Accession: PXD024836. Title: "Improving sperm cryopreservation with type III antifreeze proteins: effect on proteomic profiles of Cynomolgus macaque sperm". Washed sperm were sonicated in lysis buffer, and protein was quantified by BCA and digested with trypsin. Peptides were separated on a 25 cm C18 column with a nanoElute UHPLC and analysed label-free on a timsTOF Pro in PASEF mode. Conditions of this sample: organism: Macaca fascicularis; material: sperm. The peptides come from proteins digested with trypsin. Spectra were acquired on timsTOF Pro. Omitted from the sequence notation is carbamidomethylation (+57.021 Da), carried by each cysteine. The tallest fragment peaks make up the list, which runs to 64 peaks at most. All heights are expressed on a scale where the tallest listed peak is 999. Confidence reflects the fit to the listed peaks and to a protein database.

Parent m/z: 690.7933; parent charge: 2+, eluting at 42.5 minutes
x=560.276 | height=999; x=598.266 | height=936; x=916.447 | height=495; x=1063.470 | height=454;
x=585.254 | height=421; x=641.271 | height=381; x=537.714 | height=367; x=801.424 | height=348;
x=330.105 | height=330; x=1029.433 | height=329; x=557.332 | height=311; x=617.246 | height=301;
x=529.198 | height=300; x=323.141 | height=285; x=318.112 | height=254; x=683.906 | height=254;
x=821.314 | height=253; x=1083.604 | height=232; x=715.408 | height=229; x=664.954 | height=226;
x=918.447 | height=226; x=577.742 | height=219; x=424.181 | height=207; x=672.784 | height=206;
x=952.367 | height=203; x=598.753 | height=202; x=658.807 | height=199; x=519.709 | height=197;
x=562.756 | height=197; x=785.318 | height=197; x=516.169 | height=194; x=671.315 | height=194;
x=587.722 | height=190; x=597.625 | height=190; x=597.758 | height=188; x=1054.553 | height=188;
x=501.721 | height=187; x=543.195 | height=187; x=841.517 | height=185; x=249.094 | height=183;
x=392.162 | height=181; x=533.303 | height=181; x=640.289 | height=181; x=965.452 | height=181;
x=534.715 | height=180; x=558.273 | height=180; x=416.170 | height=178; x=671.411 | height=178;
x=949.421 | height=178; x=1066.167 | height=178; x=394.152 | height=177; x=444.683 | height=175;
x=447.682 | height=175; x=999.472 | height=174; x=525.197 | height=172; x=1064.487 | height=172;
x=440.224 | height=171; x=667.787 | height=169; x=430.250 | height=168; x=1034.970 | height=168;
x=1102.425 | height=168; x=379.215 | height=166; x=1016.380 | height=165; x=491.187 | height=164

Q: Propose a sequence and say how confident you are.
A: GEMM(ox)DLQHGSLF
Confidence: 0.98

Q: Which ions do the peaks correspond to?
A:
| m/z | ion |
|---|---|
| 318.11 | b3 |
| 543.20 | b10-NH3²⁺ |
| 560.28 | y5 |
| 597.76 | y10²⁺ |
| 671.32 | y6-NH3 |
| 801.42 | y7 |
| 821.31 | b7 |
| 916.45 | y8 |
| 1063.47 | y9 |
| 1102.43 | b10 |

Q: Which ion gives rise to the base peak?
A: The annotation at m/z 560.276 is y5, which stands for the last 5 residues (HGSLF), charge 1+.

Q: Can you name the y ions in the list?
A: y5, y7, y8, y9 and y10.